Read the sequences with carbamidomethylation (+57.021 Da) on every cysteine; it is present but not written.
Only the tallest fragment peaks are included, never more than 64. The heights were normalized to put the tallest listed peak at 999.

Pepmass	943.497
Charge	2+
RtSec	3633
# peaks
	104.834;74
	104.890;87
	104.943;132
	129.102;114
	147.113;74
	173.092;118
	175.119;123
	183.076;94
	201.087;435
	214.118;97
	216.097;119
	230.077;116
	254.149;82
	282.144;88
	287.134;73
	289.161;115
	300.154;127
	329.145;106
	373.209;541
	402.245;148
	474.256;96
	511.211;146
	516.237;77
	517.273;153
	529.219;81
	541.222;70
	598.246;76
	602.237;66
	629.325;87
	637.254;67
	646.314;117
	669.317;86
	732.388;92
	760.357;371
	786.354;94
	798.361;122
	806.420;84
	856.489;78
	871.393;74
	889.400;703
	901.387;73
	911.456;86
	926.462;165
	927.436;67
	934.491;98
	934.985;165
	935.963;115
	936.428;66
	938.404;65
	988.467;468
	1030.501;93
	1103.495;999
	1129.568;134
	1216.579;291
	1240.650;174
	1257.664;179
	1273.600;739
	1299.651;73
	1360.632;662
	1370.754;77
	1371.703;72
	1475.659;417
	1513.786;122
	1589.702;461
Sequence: SQATQIKVDVNDLTPEK [0.99]
PTMs: none | Molecular formula: C80H136N22O30 | Theoretical neutral mass: 1884.9793 Da | Matched intensity: 21% | Backbone bonds with an ion: 10 of 16 | From protein: LemA family protein (DWX27_08780, A0A3E4KUB2) | Species: Bacteroides intestinalis | Neutral mass: 1884.979 Da | Stretches of unproven order: S1-Q2, T4-Q5, D9-D12, P15-E16
Annotated peaks:
- y1-H2O+, 129.102
- y1+, 147.113
- b2+, 216.097
- b3+, 287.134
- y3+, 373.209
- y4+, 474.256
- b5+, 516.237
- b6+, 629.325
- b8+, 856.489
- prec-H2O++, 934.491
- prec-NH3++, 934.985
- y9+, 1030.501
- y10+, 1129.568
- y11-NH3+, 1240.650
- y11+, 1257.664
- b12+, 1299.651
- y12+, 1370.754
- b14+, 1513.786

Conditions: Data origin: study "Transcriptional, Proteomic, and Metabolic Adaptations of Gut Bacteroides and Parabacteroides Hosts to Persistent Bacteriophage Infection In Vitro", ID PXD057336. enzyme=trypsin. The fragmentation method was HCD, and the measurements were made on Orbitrap Exploris 480.